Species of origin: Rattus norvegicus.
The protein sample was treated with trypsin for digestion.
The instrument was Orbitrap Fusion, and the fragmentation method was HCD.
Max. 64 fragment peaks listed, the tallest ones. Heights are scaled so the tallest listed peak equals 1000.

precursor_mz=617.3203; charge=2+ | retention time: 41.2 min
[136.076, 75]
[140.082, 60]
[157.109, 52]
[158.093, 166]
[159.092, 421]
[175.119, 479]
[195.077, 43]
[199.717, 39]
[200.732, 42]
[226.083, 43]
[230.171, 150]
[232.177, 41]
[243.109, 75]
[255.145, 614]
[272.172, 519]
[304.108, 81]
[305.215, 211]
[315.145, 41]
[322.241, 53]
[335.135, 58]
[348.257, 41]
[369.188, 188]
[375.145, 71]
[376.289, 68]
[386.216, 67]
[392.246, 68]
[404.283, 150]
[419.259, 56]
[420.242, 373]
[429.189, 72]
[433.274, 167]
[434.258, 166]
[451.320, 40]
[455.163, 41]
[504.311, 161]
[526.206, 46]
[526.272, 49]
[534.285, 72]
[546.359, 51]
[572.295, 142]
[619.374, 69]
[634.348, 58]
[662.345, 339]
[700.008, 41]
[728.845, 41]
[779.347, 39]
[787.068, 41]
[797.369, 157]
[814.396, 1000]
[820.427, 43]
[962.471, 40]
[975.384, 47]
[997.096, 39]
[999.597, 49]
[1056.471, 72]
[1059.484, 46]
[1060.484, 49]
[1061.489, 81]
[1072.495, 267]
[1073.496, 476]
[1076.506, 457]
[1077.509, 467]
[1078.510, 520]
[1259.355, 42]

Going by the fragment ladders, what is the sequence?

Since the precursor at m/z 617.3203 has charge 2+, its neutral mass is 1232.626 Da.

y ladder, read from the C-terminal end, beginning with water plus a proton (19.018):
y1 175.119: +156.101 = R
y2 272.172: +97.053 = P
y3 386.216: +114.044 = N
y4 572.295: +186.079 = W
y6 814.396: +242.101 = perhaps N + Q (order unknown)
Last y ion to MH+: 419.24 = D with the terminal +304.21

b-ion ladder, read starting at the N-terminus, from a single proton (1.007):
b1 420.242: +419.235 = D with the terminal +304.21
b2 534.285: +114.043 = N
b3 662.345: +128.060 = Q
b5 962.471: +300.126 = perhaps H + Y, or N + W (order unknown)
From the last b ion to the whole peptide (MH+ - H2O): 253.15 = perhaps P + R (order unknown)

The matching sequence is [+304.2071]-DNQWNPR, which has a calculated mass of 1232.622 Da.

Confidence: high, 98%
Explained peaks: 157.109 y1-18, 158.093 y1-17, 159.092 immonium W, 175.119 y1, 243.109 internal NQ, 255.145 y2-17, 272.172 y2, 305.215 tag ion, 315.145 internal QW, 369.188 y3-17, 386.216 y3, 392.246 a1, 420.242 b1, 429.189 internal NQW, 534.285 b2, 572.295 y4, 634.348 a3, 662.345 b3, 797.369 y6-17, 814.396 y6, 962.471 b5